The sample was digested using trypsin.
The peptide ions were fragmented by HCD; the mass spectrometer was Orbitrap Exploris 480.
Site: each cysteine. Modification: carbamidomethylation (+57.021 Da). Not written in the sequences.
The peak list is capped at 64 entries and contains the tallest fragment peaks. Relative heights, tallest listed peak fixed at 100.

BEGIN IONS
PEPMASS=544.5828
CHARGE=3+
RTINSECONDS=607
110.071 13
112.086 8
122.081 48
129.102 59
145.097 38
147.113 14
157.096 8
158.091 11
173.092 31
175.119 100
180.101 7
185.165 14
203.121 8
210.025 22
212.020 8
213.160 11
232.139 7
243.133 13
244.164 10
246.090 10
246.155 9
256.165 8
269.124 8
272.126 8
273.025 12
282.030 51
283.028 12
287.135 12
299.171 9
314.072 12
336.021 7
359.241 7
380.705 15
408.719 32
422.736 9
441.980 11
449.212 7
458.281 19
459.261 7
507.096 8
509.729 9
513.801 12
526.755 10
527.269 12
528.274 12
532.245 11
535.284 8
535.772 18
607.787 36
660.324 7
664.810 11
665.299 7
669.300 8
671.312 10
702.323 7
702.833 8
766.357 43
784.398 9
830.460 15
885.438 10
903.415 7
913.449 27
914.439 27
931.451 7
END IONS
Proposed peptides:
  TAMNPVDHPHGGGEGR (confidence 0.99)
Mods: none
Bond coverage: 10 of 15
Measured neutral mass: 1630.727 Da
Fragment assignments:
- 110.071: imm(H)
- 112.086: imm(R-17)
- 145.097: a2
- 158.091: y1-17
- 173.092: b2
- 175.119: y1
- 232.139: y2
- 449.212: PVDH internal
- 509.729: y10^2+
- 532.245: y6
- 607.787: y12^2+
- 664.810: y13^2+
- 669.300: y7
- 766.357: y8
- 903.415: y9